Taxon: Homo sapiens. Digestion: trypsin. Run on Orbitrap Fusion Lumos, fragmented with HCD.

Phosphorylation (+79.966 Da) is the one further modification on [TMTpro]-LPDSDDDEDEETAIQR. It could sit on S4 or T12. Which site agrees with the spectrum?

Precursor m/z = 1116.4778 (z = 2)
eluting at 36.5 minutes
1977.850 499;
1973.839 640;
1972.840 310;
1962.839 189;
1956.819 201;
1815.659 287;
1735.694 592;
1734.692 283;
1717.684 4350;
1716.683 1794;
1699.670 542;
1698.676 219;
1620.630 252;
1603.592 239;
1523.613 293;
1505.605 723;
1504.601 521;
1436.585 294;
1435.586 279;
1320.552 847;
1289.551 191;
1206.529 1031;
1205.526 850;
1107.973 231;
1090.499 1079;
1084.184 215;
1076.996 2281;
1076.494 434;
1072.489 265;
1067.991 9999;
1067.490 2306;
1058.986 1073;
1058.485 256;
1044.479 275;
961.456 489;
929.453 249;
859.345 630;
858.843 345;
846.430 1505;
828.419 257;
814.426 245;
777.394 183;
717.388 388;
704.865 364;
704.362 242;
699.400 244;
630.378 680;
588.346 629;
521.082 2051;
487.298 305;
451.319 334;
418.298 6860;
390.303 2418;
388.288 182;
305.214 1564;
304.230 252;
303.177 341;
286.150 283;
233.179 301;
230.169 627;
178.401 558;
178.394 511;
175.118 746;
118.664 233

A fit to y7 at 846.430, y9 at 1090.499 and y10 at 1205.526 is obtained with S4 and not with T12. The modification is assigned to S4: [TMTpro]-LPDS[Phospho]DDDEDEETAIQR.

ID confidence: confident
Fragment ions: 418.298: b1 | 390.303: a1 | 1067.490: precursor-H3PO4 2+ | 1716.683: y15-H3PO4 | 305.214: cleaved tag | 846.430: y7 | 1090.499: y9 | 1206.529: y10 isotope | 1205.526: y10 | 1320.552: y11 | 175.118: y1 | 1505.605: y13-H3PO4 isotope | 630.378: b3 | 859.345: y15-H3PO4 2+ isotope | 588.346: y5 | 1504.601: y13-H3PO4 | 961.456: y8 | 717.388: y6 | 858.843: y15-H3PO4 2+ | 303.177: y2 | 487.298: y4 | 1436.585: y12 isotope | 286.150: y2-NH3 | 1435.586: y12 | 1044.479: b7-H3PO4 | 1072.489: y9-H2O | 828.419: y7-H2O | 929.453: b6-H3PO4 | 814.426: b5-H3PO4 | 699.400: b4-H3PO4 | 1107.973: precursor-NH3 2+